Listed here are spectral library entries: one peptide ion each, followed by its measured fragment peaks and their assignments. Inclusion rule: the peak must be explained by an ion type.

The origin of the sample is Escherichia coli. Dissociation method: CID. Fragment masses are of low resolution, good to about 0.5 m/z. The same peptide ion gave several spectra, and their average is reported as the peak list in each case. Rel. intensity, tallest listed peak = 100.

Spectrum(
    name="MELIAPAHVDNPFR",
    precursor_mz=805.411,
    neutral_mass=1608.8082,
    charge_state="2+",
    mz_array=np.array([1052.60,1053.60,1123.40,533.20,675.40,1077.50,374.00,619.10,562.70,526.60,648.30,558.10,1078.70,261.00,530.20,730.40,534.30,459.30,740.00,962.30,419.20]),
    intensity_array=np.array([100,42,37,22,19,11,11,10,10,8,7,5,4,4,4,3,3,3,3,2,2]),
    label=["y9","y9 isotope","y10","y4","y12^2","b10","b3","y11^2","y10^2","y9^2","y5","b5","b10 isotope","b2","a5","y6-17","y4 isotope","a4","y13^2","b9","y3"]
)
Confidence in the match: 99%

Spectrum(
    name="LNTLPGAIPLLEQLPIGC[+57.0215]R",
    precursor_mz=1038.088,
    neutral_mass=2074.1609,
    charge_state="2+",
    mz_array=np.array([1295.70,817.50,1633.50,1296.70,763.30,602.30,762.30,972.60,1408.70,1085.40,780.40,1473.70,1455.70,715.50,781.40,764.20,650.10,1360.90,1456.60,648.30,667.40,1103.50,442.10,990.40,1747.10,1683.90,991.30]),
    intensity_array=np.array([100,59,35,32,31,26,23,15,12,9,8,8,6,6,4,4,4,4,4,4,3,3,3,2,2,2,2]),
    label=["y11","y15^2","y15","y11 isotope","b8-17","y5","b8-18","y8 or b10-18","y12","y9","b8","b14","b14-18","y6","b8 isotope","b8-17 isotope","b7-17","b13","b14-18 isotope","y11^2","b7","b11","b4","b10","y16","b16","b10 isotope"]
)
Confidence in the match: 99%

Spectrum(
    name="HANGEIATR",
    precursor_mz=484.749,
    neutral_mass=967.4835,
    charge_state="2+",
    mz_array=np.array([760.30,476.00,831.30,209.20,761.40,646.30,305.20,460.30,832.40,743.50,647.30,181.20,509.30,347.30,622.40,744.40,323.20,693.30,589.30,794.40,510.30,694.40,623.30]),
    intensity_array=np.array([100,93,42,37,33,32,25,15,14,9,8,7,6,5,4,4,3,3,3,2,2,1,1]),
    label=["y7","parent-18^2","y8","b2","y7 isotope","y6","b3-18","y4","y8 isotope","y7-17","y6 isotope","a2","b5","y3","b6","y7-17 isotope","b3","b7","y5","b8","b5 isotope","b7 isotope","b6 isotope"]
)
Confidence in the match: 99%

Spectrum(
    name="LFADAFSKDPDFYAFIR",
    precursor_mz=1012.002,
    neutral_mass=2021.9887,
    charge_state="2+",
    mz_array=np.array([1028.50,1143.60,995.60,816.50,996.50,1029.50,1358.70,1144.50,817.50,1359.70,789.10,1271.60,1272.70,1505.80,881.90,880.40,669.50,665.50,753.60,1577.90,734.40,752.50,447.10,637.40,931.60,435.40,1576.80,1340.80,518.30,1517.80,670.50,1075.50]),
    intensity_array=np.array([100,95,93,82,62,60,59,55,41,39,35,32,24,16,15,15,12,12,11,9,9,9,9,8,8,8,8,7,6,6,6,6]),
    label=["y8","y9","b9","y6","b9 isotope","y8 isotope","y11","y9 isotope","y6 isotope","y11 isotope","y13^2","y10","y10 isotope","y12","y15^2","b8","y5","b6","y12^2","y13 isotope","b7-18","b7","b4","a6","y7","y3","y13","y11-18","b5","b13","y5 isotope","b10-17"]
)
Confidence in the match: 99%

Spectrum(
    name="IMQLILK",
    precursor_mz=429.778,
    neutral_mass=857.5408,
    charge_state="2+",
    mz_array=np.array([614.40,745.50,217.10,615.40,486.30,245.20,373.30,597.40,599.40,746.50,712.40,260.20,596.40,598.40,713.40]),
    intensity_array=np.array([100,23,21,15,12,11,8,7,5,5,4,3,3,2,1]),
    label=["y5","y6","a2","y5 isotope","b4 or y4","b2","y3 or b3","y5-17","b5","y6 isotope","b6","y2","y5-18","y5-17 isotope","b6 isotope"]
)
Confidence in the match: 99%